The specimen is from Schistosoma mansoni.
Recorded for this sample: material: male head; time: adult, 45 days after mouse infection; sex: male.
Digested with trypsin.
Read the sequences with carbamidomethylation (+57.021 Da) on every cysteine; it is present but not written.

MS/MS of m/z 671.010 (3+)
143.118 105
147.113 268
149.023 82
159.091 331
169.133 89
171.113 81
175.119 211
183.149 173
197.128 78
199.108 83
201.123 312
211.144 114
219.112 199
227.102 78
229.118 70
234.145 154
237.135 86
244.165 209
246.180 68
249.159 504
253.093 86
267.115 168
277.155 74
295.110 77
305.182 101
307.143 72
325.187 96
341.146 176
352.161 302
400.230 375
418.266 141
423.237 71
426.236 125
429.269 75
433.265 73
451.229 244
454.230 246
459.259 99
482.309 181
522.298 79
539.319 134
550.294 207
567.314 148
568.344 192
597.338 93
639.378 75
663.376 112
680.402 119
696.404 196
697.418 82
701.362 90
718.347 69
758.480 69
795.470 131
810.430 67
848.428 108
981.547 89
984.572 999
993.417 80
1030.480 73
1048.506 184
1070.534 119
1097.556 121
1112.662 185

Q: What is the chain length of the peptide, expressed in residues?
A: It has 16 residues.

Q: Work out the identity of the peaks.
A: 147.11 y(1) +K | 246.18 y(2) +V | 482.31 y(4) +HV | 597.34 y(5) +D | 696.40 y(6) +V | 795.47 y(7) +V | 981.55 y(8) +W | 277.16 b(2) +YI | 1030.48 b(8) | 249.16 a(2) | 352.16 VDH internal | 451.23 VVDH internal | 159.09 imm. W

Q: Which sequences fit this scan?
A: YIQQHM(ox)VNWVVDHVVK
Match confidence: 0.99
Lower-ranked matches: none close

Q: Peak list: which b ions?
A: b2 and b8.

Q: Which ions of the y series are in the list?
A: y1, y2, y4, y5, y6, y7 and y8.

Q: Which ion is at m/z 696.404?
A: The peak at m/z 696.404 belongs to y(6), i.e. the last 6 residues (VDHVVK), charge 1+.